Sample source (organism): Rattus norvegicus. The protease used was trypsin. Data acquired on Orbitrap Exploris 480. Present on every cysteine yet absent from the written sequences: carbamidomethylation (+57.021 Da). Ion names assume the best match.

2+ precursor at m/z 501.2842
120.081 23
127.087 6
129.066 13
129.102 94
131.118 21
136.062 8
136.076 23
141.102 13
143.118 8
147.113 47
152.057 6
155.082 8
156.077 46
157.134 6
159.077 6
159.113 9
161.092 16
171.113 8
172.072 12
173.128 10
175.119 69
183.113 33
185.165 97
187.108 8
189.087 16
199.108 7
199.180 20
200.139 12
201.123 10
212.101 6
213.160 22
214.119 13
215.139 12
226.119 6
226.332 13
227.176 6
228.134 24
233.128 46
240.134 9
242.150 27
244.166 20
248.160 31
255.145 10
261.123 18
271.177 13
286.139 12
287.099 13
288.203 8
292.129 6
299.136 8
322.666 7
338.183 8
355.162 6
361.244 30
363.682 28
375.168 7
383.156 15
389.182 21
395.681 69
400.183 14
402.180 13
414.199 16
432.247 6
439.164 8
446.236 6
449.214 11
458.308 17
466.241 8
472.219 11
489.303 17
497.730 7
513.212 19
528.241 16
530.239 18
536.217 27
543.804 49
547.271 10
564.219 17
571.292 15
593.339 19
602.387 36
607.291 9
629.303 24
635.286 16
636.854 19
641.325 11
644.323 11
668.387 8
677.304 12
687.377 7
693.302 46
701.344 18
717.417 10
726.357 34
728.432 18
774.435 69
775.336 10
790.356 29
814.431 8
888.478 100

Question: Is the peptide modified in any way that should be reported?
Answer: Negative.

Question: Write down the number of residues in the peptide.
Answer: Peptide length = 9 residues.

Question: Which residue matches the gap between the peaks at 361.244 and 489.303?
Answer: That is a gap of 128.059, so it matches glutamine (Q) (residue mass 128.059).

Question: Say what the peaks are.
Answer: 147.113 (y1 +K); 248.160 (y2 +T); 361.244 (y3 +I); 489.303 (y4 +Q); 602.387 (y5 +L); 717.417 (y6 +D); 774.435 (y7 +G); 888.478 (y8 +N); 228.134 (b2 +IN); 400.183 (b4 +GD); 641.325 (b6 +LQ); 129.102 (y1-H2O); 383.156 (b4-NH3); 200.139 (a2); 286.139 (int(GDL)); 287.099 (int(NGD)); 414.199 (int(GDLQ))

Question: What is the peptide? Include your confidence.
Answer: INGDLQITK (near certain)